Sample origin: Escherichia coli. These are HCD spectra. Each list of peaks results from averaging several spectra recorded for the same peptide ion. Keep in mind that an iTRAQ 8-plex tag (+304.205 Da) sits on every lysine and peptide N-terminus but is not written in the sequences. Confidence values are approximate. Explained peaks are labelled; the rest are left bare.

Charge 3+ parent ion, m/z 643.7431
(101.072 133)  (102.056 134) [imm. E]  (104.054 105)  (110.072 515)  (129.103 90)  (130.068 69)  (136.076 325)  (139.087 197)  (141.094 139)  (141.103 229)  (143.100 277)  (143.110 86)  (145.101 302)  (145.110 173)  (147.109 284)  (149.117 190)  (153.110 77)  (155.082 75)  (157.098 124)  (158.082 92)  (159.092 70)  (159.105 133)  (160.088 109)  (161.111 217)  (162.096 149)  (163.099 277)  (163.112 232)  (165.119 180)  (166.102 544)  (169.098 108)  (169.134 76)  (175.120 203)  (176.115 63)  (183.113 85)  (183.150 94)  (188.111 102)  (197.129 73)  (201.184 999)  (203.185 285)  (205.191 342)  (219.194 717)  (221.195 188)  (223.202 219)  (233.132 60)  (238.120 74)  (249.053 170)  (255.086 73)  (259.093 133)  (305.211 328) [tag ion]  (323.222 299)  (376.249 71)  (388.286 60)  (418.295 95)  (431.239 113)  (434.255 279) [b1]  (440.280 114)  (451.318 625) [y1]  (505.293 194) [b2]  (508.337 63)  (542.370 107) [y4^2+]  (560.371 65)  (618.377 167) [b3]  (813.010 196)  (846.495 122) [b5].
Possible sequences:
1. EALLDSLKK (0.90)
Elemental formula: C66[13C]21H153N20[15N]3O24
Matched intensity: 16%
Bond coverage: 5 of 8
Order taken from the database: L4-D5, S6-K8